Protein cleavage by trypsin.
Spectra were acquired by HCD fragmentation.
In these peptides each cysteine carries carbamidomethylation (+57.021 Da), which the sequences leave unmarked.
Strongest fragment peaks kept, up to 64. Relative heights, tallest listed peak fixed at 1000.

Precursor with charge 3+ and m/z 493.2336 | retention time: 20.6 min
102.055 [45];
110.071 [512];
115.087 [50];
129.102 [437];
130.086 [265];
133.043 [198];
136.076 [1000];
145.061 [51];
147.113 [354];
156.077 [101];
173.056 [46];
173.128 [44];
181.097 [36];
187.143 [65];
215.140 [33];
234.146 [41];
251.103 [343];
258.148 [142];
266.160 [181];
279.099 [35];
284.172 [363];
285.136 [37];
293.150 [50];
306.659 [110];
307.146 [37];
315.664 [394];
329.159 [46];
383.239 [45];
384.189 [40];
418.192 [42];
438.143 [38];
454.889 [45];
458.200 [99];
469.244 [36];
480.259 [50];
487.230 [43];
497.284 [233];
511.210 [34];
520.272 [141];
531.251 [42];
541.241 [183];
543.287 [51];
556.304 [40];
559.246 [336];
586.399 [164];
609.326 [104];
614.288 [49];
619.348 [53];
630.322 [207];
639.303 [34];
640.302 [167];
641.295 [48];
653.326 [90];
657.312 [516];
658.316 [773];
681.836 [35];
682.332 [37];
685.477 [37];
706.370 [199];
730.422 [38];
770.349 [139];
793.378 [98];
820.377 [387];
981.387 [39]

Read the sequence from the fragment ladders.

Precursor: m/z 493.2336; charge: 3+; neutral mass: 1476.679 Da.

Series: y; read from: C-terminus; start: water plus a proton (19.018):
y1 147.113: +128.095 = K
y2 284.172: +137.059 = H
y3 383.239: +99.067 = V
y4 497.284: +114.045 = N
y5 657.312: +160.028 = C(+57.02)
y6 820.377: +163.065 = Y
Going from the last y ion to the whole peptide (MH+): 657.31 = a stretch that the mass alone does not identify

b-ion series, N-terminus onward, starting at 1.007 (a proton):
b2 173.056: +172.049 = a gap, perhaps D + G
b4 458.200: +285.144 = a gap, perhaps E + R, or V + W
b5 559.246: +101.046 = T
b6 658.316: +99.070 = V

Result: [172.049 Da][285.144 Da]TVYCNVHK, incomplete where a mass is shown.

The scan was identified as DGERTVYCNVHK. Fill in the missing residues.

DG weighs 172.048, for the gap of 172.049.
ER weighs 285.144, for the gap of 285.144.
Calculated mass 1476.678 Da; observed 1476.679 Da.

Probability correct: 0.99
Matched peaks: y1 at 147.113, y2 at 284.172, y3 at 383.239, y4 at 497.284, y5 at 657.312, y5 2+ at 329.159, y6 at 820.377, y10 2+ at 653.326, y11 2+ at 681.836, y11 3+ at 454.889, b2 at 173.056, b4 at 458.200, b5 at 559.246, b6 at 658.316, y1-H2O at 129.102, y1-NH3 at 130.086, y2-H2O at 266.160, y4-NH3 at 480.259, b5-H2O at 541.241, b6-H2O at 640.302, b6-NH3 at 641.295, a2 at 145.061, a5 at 531.251, a6 at 630.322, precursor-H2O 3+ at 487.230, internal-YCN at 438.143, internal-CNVH at 511.210, imm(E) at 102.055, imm(H) at 110.071, imm(C(cam)) at 133.043, imm(Y) at 136.076, y11 2+ isotope at 682.332